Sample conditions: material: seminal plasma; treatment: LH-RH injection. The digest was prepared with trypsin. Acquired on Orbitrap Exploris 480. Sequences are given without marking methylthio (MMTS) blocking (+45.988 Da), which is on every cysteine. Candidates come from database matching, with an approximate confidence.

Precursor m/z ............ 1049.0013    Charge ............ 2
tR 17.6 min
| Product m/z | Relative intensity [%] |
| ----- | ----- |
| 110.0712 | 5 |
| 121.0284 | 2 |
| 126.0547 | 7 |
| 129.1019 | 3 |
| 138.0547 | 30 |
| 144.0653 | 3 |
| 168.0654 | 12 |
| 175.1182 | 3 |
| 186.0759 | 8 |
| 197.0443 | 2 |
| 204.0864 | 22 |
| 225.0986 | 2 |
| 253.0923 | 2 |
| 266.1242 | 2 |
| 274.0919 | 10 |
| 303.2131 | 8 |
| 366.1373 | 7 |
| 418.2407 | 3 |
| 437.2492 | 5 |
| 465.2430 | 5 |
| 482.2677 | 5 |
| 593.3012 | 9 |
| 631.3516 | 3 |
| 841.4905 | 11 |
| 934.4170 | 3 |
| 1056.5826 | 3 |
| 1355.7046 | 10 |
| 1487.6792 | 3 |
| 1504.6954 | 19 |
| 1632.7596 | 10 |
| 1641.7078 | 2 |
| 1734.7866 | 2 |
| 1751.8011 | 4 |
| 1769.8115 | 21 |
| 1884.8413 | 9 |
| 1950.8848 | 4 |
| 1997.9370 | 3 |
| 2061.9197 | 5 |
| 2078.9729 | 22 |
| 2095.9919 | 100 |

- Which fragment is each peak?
  y2 +RK 303.2131
y3 +D 418.2407
y5 +NV 631.3516
y7 +PI 841.4905
y9 +QS 1056.5826
y13 1355.7046
y14 +C 1504.6954
y15 +Q 1632.7596
y16 +H 1769.8115
y17 +D 1884.8413
y18 +L 1997.9370
b4 465.2430
b5 +Q 593.3012
b18 1950.8848
y1-H2O 129.1019
y14-NH3 1487.6792
y16-H2O 1751.8011
y17-NH3++ 934.4170
a4 437.2492
immonium H 110.0712

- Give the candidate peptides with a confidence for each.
  - VLDHQCGGANQSPINVDRK	almost certain

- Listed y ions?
  y2, y3, y5, y7, y9, y13, y14, y15, y16, y17 and y18.

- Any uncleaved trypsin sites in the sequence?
  No cut occurred after R18, so the count is 1.